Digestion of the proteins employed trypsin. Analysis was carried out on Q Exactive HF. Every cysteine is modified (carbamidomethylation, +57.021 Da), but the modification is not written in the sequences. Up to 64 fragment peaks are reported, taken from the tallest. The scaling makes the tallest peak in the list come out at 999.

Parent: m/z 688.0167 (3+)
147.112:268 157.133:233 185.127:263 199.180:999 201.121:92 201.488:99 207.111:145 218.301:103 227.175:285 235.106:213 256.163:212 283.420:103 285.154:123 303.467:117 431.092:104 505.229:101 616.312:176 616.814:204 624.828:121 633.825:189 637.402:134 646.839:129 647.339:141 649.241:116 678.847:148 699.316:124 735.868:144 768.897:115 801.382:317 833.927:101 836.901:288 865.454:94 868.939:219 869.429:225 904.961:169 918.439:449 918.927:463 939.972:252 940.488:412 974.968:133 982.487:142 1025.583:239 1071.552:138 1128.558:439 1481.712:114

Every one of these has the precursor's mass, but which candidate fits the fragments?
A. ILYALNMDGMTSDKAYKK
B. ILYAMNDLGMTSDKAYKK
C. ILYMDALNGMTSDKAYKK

B = ILYAMNDLGMTSDKAYKK. The number of matched b and y ions is 9 for A, 11 for B and 8 for C.

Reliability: 99%
Ions assigned: 147.112 -> y_1 | 199.180 -> a_2 | 227.175 -> b_2 | 637.402 -> y_5 | 678.847 -> y_12^2+ | 735.868 -> y_13^2+ | 801.382 -> y_14^2+ | 836.901 -> y_15^2+ | 918.439 -> y_16^2+ | 974.968 -> y_17^2+ | 1071.552 -> y_9 | 1128.558 -> y_10